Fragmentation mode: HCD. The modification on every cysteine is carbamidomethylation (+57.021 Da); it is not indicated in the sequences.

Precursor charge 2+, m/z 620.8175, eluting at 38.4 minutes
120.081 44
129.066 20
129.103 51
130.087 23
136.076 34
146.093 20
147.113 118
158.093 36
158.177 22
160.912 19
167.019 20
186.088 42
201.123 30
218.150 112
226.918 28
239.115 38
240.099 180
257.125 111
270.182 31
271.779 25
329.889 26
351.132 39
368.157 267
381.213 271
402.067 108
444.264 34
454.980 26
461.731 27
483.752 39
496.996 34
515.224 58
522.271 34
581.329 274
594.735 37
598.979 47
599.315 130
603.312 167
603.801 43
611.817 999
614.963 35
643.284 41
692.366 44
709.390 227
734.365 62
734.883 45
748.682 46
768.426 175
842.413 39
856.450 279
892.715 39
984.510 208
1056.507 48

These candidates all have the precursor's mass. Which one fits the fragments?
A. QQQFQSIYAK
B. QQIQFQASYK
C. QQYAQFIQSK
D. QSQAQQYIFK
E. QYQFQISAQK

Answer: A
How many b and y ions does each candidate match? 8 for A, 3 for B, 3 for C, 1 for D and 1 for E.

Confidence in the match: 99%
Matched peaks:
  120.081 imm(F)
  129.103 y1-H2O
  130.087 y1-NH3
  136.076 imm(Y)
  147.113 y1
  201.123 y2-NH3
  218.150 y2
  239.115 b2-H2O
  240.099 b2-NH3
  257.125 b2
  368.157 b3-NH3
  381.213 y3
  483.752 y8-H2O++
  515.224 b4-NH3
  581.329 y5
  611.817 prec-H2O++
  643.284 b5-NH3
  692.366 y6-NH3
  709.390 y6
  842.413 b7-H2O
  856.450 y7
  984.510 y8